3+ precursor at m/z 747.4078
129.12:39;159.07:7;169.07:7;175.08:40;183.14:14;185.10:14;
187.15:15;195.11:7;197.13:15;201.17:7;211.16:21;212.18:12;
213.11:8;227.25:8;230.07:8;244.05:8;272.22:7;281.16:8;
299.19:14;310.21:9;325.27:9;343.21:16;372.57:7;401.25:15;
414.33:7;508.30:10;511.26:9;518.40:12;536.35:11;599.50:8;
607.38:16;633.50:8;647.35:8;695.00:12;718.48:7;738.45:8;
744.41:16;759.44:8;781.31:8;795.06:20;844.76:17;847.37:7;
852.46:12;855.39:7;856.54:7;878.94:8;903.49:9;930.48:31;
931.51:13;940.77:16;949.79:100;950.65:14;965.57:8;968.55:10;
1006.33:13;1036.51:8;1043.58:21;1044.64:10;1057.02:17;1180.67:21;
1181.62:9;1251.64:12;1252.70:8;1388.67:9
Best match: KTLPLVAEHAHIWHAFVDR, 0.99
Modifications: none
Formula: C105H158N30O25
Calculated monoisotopic mass: 2239.2014 Da
Error: +0.1 ppm
Bond coverage: 15 of 18
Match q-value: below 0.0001
Neutral mass: 2239.202 Da
Ions assigned: 949.79 y16^2, 175.08 y1, 930.48 y7, 1043.58 y8, 1180.67 y9, 795.06 y13^2, 1057.02 y18^2, 844.76 y14^2 or b15-NH3^2, 343.21 b3, 744.41 y6, 940.77 y16-H2O^2, 607.38 y5, 1006.33 y17^2, 931.51 y7 iso1, 695.00 y11^2, 852.46 b8, 1251.64 y10, 536.35 y4, 1044.64 y8 iso1, 325.27 b3-H2O, 1181.62 y9 iso1, 1388.67 y11, 230.07 b2, 599.50 b11^2, 759.44 y12^2, 633.50 y16^3, 1252.70 y10 iso1, 195.11 y3^2, 159.07 immonium W, 272.22 y2-H2O

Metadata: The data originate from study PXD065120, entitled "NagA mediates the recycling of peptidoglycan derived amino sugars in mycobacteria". Organism: Mycolicibacterium smegmatis. The sample: material: whole cells; medium: Middlebrook 7H9; time: mid-exponential phase (OD600 0.8); genotype: wild type. Digestion: trypsin. The measurements were made on Orbitrap Fusion. Expect fragment mass errors of up to 0.5 m/z.